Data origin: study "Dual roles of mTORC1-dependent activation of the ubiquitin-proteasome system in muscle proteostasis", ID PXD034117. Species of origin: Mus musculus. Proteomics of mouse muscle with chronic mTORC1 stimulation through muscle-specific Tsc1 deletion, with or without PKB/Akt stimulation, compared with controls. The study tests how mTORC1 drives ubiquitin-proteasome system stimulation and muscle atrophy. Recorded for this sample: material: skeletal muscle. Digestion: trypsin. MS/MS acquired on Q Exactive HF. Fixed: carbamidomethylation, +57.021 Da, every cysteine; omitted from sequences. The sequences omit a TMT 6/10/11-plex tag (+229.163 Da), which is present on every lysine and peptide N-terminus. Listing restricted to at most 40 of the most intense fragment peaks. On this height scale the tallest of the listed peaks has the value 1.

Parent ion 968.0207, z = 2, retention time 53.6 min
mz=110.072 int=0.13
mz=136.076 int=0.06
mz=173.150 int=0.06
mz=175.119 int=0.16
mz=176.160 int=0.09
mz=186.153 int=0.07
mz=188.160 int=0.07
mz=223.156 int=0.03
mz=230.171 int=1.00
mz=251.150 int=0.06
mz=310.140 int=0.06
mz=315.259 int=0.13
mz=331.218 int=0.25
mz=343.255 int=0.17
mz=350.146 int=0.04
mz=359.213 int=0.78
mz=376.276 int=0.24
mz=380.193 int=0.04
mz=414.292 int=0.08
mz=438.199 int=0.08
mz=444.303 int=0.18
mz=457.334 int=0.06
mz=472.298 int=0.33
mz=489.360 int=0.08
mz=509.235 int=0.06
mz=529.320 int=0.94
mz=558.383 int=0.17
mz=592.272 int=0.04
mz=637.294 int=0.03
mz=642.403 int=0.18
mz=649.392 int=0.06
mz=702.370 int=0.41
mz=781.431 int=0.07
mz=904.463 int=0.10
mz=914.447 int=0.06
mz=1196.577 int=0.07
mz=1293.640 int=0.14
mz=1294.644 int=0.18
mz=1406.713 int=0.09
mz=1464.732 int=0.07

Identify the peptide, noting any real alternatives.
IADLPPANPDHIGGYR
Confidence: very strong, 99%

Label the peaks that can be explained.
{"110.07": "Imm-H", "136.08": "Imm-Y", "175.12": "y(1)", "230.17": "intact tag", "315.26": "a(1)", "343.26": "b(1)", "350.15": "int. PDH", "380.19": "int. PPAN", "414.29": "b(2)", "529.32": "b(3)", "592.27": "int. PPANPD", "642.40": "b(4)", "702.37": "y(6)", "914.45": "y(8)", "1196.58": "y(11)", "1293.64": "y(12)", "1294.64": "y(12)+i", "1406.71": "y(13)"}

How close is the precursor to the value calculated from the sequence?
Computed m/z 968.0179, giving +2.9 ppm error.

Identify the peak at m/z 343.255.
m/z 343.255 is labelled b(1), which refers to the first residue (I), charge 1+.